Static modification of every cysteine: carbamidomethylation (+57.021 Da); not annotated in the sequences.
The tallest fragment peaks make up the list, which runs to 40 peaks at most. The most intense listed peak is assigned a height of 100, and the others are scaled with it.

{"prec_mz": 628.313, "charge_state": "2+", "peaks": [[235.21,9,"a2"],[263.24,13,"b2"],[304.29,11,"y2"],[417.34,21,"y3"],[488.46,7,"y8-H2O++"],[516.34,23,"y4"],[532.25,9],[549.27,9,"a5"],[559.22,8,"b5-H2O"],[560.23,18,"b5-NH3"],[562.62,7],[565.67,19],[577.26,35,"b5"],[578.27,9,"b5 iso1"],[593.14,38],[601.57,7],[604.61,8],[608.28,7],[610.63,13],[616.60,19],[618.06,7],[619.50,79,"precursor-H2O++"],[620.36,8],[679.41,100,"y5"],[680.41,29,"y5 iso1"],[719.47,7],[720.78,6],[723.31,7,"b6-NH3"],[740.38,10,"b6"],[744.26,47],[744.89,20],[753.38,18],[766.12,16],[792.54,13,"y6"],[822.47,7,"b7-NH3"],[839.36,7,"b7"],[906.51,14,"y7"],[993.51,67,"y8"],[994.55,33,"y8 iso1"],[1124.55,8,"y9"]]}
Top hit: MMSNIYVLER (99%)
Modifications: none; Monoisotopic mass: 1254.6101 Da; Matched intensity: 68%; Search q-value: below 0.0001; From protein: Receptor-type tyrosine-protein phosphatase O (CGI_10004523, K1PXK6); Location: 96-105; Organism: Magallana gigas; Measured neutral mass: 1254.611 Da; Order taken from the database: E9-R10

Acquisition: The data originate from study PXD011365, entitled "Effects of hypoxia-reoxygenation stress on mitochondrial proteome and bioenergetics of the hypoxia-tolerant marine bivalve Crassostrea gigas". The sample was taken from Magallana gigas. Experimental condition: material: gill mitochondria; extract: phosphoprotein-enriched mitochondrial proteins. For digestion, trypsin was used. Expect fragment mass errors of up to 0.5 m/z.